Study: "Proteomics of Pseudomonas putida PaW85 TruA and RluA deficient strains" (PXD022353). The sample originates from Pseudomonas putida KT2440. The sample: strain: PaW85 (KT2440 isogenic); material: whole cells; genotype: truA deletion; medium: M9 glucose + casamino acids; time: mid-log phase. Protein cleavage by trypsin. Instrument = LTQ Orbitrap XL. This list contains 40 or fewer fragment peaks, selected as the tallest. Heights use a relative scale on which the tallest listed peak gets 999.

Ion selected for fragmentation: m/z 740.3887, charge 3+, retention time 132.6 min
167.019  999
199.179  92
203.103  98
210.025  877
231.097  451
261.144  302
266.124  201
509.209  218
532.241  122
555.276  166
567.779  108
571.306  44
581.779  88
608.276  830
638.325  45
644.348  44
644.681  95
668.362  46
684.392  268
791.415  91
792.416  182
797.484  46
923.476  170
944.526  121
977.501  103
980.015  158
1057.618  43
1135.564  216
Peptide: AGHQDVPKDDVIIEKAEIIE (90%)
Elemental formula: C97H159N25O34
Error: -1.7 ppm
Matched intensity: 45%
Cleavages seen: 8 of 19
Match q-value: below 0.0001
Species: Pseudomonas putida
Fragment annotation:
261.144  y2
266.124  b3
509.209  b5
532.241  b10++
555.276  int(PKDDV)
581.779  b11++
608.276  b6
638.325  b12++
668.362  int(PKDDVI)
684.392  y6-H2O
923.476  b17++
944.526  y8
980.015  b18++
1057.618  y9